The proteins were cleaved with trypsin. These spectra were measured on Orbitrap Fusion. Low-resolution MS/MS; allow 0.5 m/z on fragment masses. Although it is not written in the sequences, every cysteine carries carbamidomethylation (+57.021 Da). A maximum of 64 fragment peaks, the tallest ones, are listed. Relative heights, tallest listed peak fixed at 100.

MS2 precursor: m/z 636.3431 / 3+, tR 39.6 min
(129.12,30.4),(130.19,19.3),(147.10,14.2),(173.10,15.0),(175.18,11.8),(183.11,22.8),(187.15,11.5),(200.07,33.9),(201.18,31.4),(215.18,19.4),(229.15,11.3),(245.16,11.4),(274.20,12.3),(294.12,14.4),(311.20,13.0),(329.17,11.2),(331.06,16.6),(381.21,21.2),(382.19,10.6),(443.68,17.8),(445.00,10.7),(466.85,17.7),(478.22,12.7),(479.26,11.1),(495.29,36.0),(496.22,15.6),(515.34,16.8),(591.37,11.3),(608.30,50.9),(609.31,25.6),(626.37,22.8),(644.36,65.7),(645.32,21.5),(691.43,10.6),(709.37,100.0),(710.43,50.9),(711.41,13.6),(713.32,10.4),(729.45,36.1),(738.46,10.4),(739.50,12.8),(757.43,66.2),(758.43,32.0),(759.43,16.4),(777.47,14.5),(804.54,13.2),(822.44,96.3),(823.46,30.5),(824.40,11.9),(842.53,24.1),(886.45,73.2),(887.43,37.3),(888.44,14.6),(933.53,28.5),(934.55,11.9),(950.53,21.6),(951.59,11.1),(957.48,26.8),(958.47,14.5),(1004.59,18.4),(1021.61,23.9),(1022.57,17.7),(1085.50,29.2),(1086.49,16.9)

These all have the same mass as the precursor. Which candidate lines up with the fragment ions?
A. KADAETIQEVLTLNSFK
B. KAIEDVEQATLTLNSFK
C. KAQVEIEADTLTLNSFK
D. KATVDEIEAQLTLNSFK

Best fit: D
How many b and y ions match? 11 for A, 11 for B, 9 for C and 18 for D.

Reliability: high
Peak labels:
  129.12 y1-H2O
  147.10 y1
  183.11 b2-NH3
  200.07 b2
  294.12 y2
  381.21 y3
  443.68 b8^2
  478.22 y4-NH3
  495.29 y4
  496.22 y4 M+1
  515.34 b5
  608.30 y5
  609.31 y5 M+1
  626.37 b6-H2O
  644.36 b6
  645.32 b6 M+1
  709.37 y6
  710.43 y6 M+1
  729.45 a7
  757.43 b7
  758.43 b7 M+1
  822.44 y7
  823.46 y7 M+1
  886.45 b8
  887.43 b8 M+1
  933.53 y8-NH3
  934.55 y8-NH3 M+1
  950.53 y8
  951.59 y8 M+1
  957.48 b9
  958.47 b9 M+1
  1004.59 y9-NH3
  1021.61 y9
  1022.57 y9 M+1
  1085.50 b10
  1086.49 b10 M+1